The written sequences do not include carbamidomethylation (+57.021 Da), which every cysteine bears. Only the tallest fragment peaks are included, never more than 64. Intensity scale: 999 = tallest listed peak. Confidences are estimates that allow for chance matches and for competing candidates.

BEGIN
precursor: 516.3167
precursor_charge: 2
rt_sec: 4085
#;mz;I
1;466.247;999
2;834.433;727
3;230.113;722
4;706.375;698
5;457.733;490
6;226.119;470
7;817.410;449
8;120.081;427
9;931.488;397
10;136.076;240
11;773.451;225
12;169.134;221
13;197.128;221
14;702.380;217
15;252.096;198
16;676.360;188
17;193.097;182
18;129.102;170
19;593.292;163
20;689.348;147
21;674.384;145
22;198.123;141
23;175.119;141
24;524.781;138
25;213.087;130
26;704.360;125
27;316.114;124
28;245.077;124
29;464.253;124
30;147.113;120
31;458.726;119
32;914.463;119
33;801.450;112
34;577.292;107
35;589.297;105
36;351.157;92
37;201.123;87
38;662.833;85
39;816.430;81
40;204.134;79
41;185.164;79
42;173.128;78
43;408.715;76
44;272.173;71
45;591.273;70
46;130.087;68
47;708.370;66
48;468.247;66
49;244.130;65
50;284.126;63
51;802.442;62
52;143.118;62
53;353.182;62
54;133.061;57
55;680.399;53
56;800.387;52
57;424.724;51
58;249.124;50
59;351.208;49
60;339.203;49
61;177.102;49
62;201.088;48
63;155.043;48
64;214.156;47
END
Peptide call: QLQVIVFGK, 0.25; else something unlisted, 0.75
Marked peaks: 120.081 is immonium F | 129.102 is y1-H2O | 130.087 is y1-NH3 | 147.113 is y1 | 204.134 is y2 | 214.156 is a2 | 351.208 is y3 | 353.182 is b3-NH3 | 773.451 is y7-NH3

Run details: Species sampled: Sporothrix sp. Extracellular vesicles were isolated from two sporotrichosis agents, Sporothrix brasiliensis and Sporothrix schenckii, grown on solid medium, and their protein cargo was characterised by label-free proteomics to find shared and species-specific components. Three biological replicates per species were run, mostly in technical duplicate. Proteins were digested with trypsin. Acquisition details: instrument Orbitrap Exploris 480, fragmentation HCD.